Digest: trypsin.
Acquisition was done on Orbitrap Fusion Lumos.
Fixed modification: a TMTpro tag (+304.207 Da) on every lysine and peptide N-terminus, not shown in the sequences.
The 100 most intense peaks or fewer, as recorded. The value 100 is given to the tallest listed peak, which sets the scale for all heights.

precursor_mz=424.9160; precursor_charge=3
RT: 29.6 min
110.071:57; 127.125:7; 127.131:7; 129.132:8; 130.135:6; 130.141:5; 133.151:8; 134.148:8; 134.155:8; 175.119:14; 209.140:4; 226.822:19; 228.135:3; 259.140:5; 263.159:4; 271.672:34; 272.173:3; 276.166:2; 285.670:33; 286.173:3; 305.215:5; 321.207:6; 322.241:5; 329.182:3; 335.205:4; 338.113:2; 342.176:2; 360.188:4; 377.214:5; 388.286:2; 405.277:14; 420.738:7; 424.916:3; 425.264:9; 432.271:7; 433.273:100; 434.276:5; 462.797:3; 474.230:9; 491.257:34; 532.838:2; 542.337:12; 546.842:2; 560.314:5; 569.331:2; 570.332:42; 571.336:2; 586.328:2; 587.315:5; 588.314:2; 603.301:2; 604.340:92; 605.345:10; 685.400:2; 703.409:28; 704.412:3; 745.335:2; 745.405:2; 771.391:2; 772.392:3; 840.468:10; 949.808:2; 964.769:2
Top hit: QHVLNTTR, 99%
Modifications: only the fixed ones
Intensity explained: 82%
What each peak is: [(175.12, "y1 +R"), (276.17, "y2 +T"), (377.21, "y3 +T"), (491.26, "y4 +N"), (604.34, "y5 +L"), (703.41, "y6 +V"), (840.47, "y7 +H"), (420.74, "y7^2"), (433.27, "b1 +Q"), (570.33, "b2 +H"), (285.67, "b2^2"), (335.21, "b3^2 +V"), (259.14, "y2-17"), (360.19, "y3-17"), (474.23, "y4-17"), (586.33, "y5-18"), (587.32, "y5-17"), (685.40, "y6-18"), (405.28, "a1"), (542.34, "a2"), (424.92, "prec^3"), (228.14, "int. LN"), (329.18, "int. LNT"), (110.07, "imm(H)"), (305.22, "cleaved tag"), (127.13, "tag reporter"), (127.13, "tag reporter"), (129.13, "tag reporter"), (130.14, "tag reporter"), (130.14, "tag reporter"), (133.15, "tag reporter"), (134.15, "tag reporter"), (134.16, "tag reporter"), (286.17, "b2^2 13C"), (434.28, "b1 13C"), (571.34, "b2 13C"), (588.31, "y5-17 13C"), (605.35, "y5 13C"), (704.41, "y6 13C")]